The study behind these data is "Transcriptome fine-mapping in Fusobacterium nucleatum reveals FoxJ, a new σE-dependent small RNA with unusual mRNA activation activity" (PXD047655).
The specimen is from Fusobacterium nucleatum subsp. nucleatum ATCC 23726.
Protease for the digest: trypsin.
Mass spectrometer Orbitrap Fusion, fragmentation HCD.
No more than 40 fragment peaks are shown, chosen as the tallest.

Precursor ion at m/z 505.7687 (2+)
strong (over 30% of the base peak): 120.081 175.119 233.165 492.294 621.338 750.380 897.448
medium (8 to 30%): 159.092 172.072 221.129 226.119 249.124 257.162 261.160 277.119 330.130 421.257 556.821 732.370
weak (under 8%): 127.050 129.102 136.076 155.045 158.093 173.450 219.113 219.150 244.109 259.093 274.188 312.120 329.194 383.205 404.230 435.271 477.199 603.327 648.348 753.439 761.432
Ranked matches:
* LFEEAFVR (confidence 90%)
PTMs: none | Precursor error: -0.4 ppm | Precursor neutral mass: 1009.523 Da | Order not fixed by the main ion series: none
Ion assignments: 175.119 = y1 +R, 274.188 = y2 +V, 421.257 = y3 +F, 492.294 = y4 +A, 621.338 = y5 +E, 750.380 = y6 +E, 897.448 = y7 +F, 261.160 = b2 +LF, 158.093 = y1-17, 257.162 = y2-17, 404.230 = y3-17, 603.327 = y5-18, 732.370 = y6-18, 233.165 = a2, 219.113 = internal AF, 249.124 = internal FE-28, 259.093 = internal EE, 277.119 = internal FE, 312.120 = internal EEA-18, 330.130 = internal EEA, 477.199 = internal FEEA, 120.081 = imm. F